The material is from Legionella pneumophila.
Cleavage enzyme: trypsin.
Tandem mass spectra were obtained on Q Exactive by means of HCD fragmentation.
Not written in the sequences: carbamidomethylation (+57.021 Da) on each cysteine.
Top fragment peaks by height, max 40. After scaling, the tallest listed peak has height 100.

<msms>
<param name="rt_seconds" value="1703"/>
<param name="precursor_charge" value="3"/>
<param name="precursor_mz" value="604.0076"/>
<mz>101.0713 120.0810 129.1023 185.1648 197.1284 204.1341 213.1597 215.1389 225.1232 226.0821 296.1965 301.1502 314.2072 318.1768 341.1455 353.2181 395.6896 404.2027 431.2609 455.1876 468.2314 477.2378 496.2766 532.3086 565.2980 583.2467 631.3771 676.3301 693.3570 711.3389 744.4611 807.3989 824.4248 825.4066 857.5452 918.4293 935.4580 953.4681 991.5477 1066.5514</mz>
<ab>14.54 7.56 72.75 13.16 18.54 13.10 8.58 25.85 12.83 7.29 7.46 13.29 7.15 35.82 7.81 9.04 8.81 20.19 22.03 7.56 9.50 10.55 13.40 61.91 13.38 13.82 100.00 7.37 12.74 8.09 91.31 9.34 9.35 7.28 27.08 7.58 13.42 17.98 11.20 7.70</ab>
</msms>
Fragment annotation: 204.1341 (y2); 318.1768 (y3); 431.2609 (y4); 532.3086 (y5); 631.3771 (y6); 744.4611 (y7); 857.5452 (y8); 825.4066 (b7); 953.4681 (b8); 477.2378 (b8^2); 1066.5514 (b9); 129.1023 (y1-18); 301.1502 (y3-17); 225.1232 (b2-18); 353.2181 (b3-18); 565.2980 (b5-18); 693.3570 (b6-18); 807.3989 (b7-18); 404.2027 (b7-18^2); 935.4580 (b8-18); 468.2314 (b8-18^2); 215.1389 (a2); 185.1648 (internal IV-28); 213.1597 (internal IV); 296.1965 (internal IVT-18); 314.2072 (internal IVT); 341.1455 (internal PDQ); 455.1876 (internal PDQN); 583.2467 (internal PDQNQ); 101.0713 (imm(Q))
Peptide call: ELKPDQNQLIVTLNGK
Reliability: 0.99
Alternative assignments: n/a
Modified residues: none | Formula: C79H136N22O26 | Calculated mass: 1808.9996 Da | Precursor error: +0.7 ppm | Share of listed intensity explained: 87% | Bonds covered: 8 of 15 | Protein's organism: Legionella pneumophila | Specificity: one end was not made by the enzyme | Order not fixed by the main ion series: E1-N7, G15-K16